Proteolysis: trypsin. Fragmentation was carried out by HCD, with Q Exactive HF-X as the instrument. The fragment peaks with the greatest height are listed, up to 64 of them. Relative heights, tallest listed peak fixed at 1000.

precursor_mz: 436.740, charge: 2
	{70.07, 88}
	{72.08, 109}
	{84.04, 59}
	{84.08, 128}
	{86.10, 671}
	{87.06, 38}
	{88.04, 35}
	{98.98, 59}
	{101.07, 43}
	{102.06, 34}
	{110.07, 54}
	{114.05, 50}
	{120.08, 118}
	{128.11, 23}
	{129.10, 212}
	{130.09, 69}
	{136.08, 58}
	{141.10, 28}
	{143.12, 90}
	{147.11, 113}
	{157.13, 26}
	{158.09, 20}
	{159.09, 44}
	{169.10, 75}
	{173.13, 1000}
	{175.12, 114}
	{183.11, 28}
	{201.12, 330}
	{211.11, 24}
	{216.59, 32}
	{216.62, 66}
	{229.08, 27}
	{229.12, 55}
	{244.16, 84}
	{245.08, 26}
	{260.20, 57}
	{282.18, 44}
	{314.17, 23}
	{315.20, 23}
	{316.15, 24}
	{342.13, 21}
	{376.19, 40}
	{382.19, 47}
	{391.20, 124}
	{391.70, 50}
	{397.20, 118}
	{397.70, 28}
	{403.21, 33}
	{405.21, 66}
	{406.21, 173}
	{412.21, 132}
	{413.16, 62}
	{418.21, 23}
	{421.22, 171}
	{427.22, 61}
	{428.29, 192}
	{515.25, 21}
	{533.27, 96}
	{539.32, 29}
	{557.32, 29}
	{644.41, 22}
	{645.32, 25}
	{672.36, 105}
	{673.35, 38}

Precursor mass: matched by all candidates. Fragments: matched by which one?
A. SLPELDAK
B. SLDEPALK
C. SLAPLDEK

B
Per candidate, the matched b and y ions number 4 for A, 7 for B and 3 for C.

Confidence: 98%
Peak assignments: P immonium at 70.07; E-H2O immonium at 84.04; K-NH3 immonium at 84.08; L/I immonium at 86.10; D immonium at 88.04; E immonium at 102.06; y1-H2O at 129.10; y1-NH3 at 130.09; int(PA-CO) at 141.10; y1 at 147.11; int(PA) at 169.10; a2 at 173.13; b2-H2O at 183.11; b2 at 201.12; int(LD) at 229.12; int(DE) at 245.08; y2 at 260.20; int(PAL) at 282.18; b3 at 316.15; int(DEP) at 342.13; int(DEPA) at 413.16; y4 at 428.29; y5-H2O at 539.32; y5 at 557.32; y6 at 672.36